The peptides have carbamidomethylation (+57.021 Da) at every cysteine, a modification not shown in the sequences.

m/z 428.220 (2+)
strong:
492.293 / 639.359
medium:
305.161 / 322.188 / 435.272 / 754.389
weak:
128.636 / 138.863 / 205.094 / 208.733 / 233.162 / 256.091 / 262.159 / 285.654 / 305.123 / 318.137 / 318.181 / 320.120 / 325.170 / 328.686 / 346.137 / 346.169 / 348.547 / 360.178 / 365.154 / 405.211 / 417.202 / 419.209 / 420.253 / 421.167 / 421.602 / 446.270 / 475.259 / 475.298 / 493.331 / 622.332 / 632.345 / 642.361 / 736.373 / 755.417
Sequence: TDFGIFR
Confidence in the match: very strong, 99%
Calculated mass: 854.4287 Da
Precursor neutral mass: 854.425 Da
Stretches of unproven order: F6-R7
Explained peaks: 322.188 = y2, 435.272 = y3, 492.293 = y4, 639.359 = y5, 754.389 = y6, 421.167 = b4, 305.161 = y2-NH3, 622.332 = y5-NH3, 736.373 = y6-H2O, 346.137 = b3-H2O, 318.181 = internal FGI

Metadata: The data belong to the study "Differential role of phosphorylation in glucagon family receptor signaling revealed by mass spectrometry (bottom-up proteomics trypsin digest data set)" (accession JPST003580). The specimen is from Homo sapiens. The study asks which C-terminal tail residues of glucagon-family class B1 GPCRs (GCGR, GIPR, GLP-1R) become phosphorylated after agonist stimulation. In this bottom-up dataset, HEK293-derived cells transiently expressing FLAG-tagged GCGR or GIPR were stimulated for 10 min with 1 µM native peptide agonist or DMSO vehicle. In a further GCGR experiment, cells were treated with a biotinylated agonist or antagonist and the receptor was enriched on streptavidin. Receptors were immunoprecipitated or enriched and digested with trypsin for phosphopeptide quantification. Sample details: strain: FreeStyle 293-F; material: cells; treatment: vehicle (DMSO); time: 10 min. Digest: trypsin.